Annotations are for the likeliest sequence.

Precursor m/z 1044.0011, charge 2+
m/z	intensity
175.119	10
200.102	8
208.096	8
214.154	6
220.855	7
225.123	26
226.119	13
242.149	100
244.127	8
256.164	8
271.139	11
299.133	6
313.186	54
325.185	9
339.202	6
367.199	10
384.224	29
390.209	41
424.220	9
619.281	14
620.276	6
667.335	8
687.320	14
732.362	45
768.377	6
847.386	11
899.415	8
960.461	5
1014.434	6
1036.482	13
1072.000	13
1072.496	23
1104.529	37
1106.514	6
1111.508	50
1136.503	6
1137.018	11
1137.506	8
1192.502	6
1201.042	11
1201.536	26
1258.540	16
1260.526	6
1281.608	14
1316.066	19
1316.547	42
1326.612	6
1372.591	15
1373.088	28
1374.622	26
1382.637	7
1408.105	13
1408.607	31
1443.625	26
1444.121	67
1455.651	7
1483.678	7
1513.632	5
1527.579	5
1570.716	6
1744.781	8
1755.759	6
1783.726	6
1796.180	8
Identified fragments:
424.220 y3
667.335 y6
768.377 y7
899.415 y8
1014.434 y9
1111.508 y10
1281.608 y12
1382.637 y13
1483.678 y14
1570.716 y15
1744.781 y17
244.127 b3
226.119 b3-H2O
325.185 b4-H2O
687.320 b8-H2O
Proposed sequence: GVSVSSSTTGLPDMTGSVYNK (fairly high)
Monoisotopic mass: 2085.9888 Da | Precursor mass error: -0.6 ppm | Matched intensity: 16% | Bond coverage: 12 of 20 | From protein: Ubiquitin-associated protein 2 (UBAP2, Q5T6F2) | Protein's organism: Homo sapiens

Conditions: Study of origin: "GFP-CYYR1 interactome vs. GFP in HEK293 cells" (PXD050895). The sample originates from Homo sapiens. The proteins were cleaved with trypsin. Peptides were fragmented with HCD and the spectra were recorded on Q Exactive HF-X.